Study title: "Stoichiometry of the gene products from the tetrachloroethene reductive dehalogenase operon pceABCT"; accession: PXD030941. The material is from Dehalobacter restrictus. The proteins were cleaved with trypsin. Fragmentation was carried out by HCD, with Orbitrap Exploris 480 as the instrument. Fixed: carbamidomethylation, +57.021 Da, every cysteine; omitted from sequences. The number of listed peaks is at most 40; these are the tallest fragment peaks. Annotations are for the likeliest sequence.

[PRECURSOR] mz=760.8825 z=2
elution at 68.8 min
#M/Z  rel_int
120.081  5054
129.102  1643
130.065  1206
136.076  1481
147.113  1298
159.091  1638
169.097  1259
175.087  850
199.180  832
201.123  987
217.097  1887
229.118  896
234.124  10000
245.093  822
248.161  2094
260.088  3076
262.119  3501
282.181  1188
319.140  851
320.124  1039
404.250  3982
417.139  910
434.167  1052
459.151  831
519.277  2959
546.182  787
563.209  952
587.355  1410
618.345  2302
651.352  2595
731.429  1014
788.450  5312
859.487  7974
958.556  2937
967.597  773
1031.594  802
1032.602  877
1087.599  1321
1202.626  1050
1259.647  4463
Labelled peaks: 147.113 y1 +K | 248.161 y2 +T | 404.250 y4 +GV | 519.277 y5 +D | 618.345 y6 +V | 731.429 y7 +L | 788.450 y8 +G | 859.487 y9 +A | 958.556 y10 +V | 1087.599 y11 +E | 1202.626 y12 +D | 1259.647 y13 +G | 262.119 b2 +NF | 319.140 b3 +G | 434.167 b4 +D | 563.209 b5 +E | 129.102 y1-H2O | 245.093 b2-NH3 | 417.139 b4-NH3 | 546.182 b5-NH3 | 234.124 a2 | 201.123 int. VT | 229.118 int. EV | 320.124 int. FGD | 120.081 immonium F
Proposed sequence: NFGDEVAGLVDGVTK
Match probability: 99%
Calculated mass: 1519.7518 Da | Precursor mass error: -0.9 ppm | Explained intensity: 76% | Backbone bonds with an ion: 12 of 14 | Measured neutral mass: 1519.750 Da